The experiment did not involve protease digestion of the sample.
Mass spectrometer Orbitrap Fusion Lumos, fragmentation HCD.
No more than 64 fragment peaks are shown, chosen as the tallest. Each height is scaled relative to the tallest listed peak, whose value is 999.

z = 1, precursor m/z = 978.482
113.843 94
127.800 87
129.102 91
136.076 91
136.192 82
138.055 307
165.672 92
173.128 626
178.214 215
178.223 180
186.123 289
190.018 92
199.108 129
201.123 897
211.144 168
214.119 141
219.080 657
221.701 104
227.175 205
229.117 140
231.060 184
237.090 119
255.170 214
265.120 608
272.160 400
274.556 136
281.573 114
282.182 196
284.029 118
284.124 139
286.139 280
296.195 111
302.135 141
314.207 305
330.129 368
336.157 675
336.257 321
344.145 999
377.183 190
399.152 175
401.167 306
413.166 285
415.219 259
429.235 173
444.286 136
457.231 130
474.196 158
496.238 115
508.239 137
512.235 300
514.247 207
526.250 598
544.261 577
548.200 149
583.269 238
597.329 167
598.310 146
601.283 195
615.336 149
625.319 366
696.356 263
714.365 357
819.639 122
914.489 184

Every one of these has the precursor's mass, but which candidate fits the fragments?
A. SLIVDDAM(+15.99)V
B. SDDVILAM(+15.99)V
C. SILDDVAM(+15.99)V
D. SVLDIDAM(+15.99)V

C
Series b and y, matched ions: 5 for A, 3 for B, 7 for C and 4 for D.

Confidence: 90%
Also possible: SIVEDGLM(+15.99)V - 5%
Explained peaks, taking the likeliest candidate: 173.128 is a2+, 201.123 is b2+, 265.120 is y2+, 272.160 is y3-CH4SO+, 286.139 is int(DVA), 314.207 is b3+, 330.129 is int(DDV), 336.157 is y3+, 344.145 is int(LDD), 401.167 is int(DDVA), 429.235 is b4+, 457.231 is int(ILDD), 526.250 is b5-H2O+, 544.261 is b5+, 601.283 is y6-CH4SO+, 625.319 is b6-H2O+, 696.356 is b7-H2O+, 714.365 is b7+